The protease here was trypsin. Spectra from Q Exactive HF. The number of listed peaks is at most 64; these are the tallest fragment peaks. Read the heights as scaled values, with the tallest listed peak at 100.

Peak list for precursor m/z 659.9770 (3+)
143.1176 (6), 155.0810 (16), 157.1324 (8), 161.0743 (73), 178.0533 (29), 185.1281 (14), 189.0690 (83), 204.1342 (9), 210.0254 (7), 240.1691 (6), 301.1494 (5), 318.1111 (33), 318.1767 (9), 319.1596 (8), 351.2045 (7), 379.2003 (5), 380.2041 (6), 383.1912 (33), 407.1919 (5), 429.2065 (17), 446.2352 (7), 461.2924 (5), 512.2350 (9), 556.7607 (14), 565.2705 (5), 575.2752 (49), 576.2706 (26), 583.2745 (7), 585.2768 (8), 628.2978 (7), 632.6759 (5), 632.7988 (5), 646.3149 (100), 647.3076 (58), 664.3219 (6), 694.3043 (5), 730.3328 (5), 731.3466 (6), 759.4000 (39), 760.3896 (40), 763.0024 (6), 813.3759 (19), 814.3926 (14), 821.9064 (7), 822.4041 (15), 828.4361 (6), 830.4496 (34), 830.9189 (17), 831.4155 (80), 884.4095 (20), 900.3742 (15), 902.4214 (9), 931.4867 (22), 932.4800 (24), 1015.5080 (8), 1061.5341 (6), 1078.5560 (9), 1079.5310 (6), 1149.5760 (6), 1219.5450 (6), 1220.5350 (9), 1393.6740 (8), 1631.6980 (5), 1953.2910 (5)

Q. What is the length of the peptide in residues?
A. A total of 19 residues.

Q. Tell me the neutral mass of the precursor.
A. Subtract 1.00728 from the m/z and multiply the result by 3: 1976.909 Da.

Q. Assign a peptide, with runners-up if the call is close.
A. GMEPGIDEAFTALAEQNGK
Conf.: 99%
Also possible: none close

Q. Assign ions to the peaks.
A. [(155.0810, "PG internal"), (157.1324, "AL-CO internal"), (161.0743, "a(2)"), (185.1281, "AL internal"), (189.0690, "b(2)"), (204.1342, "y(2)"), (301.1494, "y(3)-NH3"), (318.1111, "b(3)"), (318.1767, "y(3)"), (380.2041, "y(7)^2"), (383.1912, "PGID internal"), (429.2065, "y(4)-NH3"), (446.2352, "y(4)"), (512.2350, "PGIDE internal"), (575.2752, "y(5)"), (583.2745, "PGIDEA internal"), (585.2768, "b(6)"), (628.2978, "y(6)-H2O"), (646.3149, "y(6)"), (759.4000, "y(7)"), (821.9064, "y(16)-H2O^2"), (822.4041, "y(16)-NH3^2"), (830.4496, "y(8)"), (830.9189, "y(16)^2"), (900.3742, "b(9)"), (931.4867, "y(9)"), (1061.5341, "y(10)-NH3"), (1078.5560, "y(10)"), (1149.5760, "y(11)"), (1219.5450, "b(12)"), (1393.6740, "y(13)")]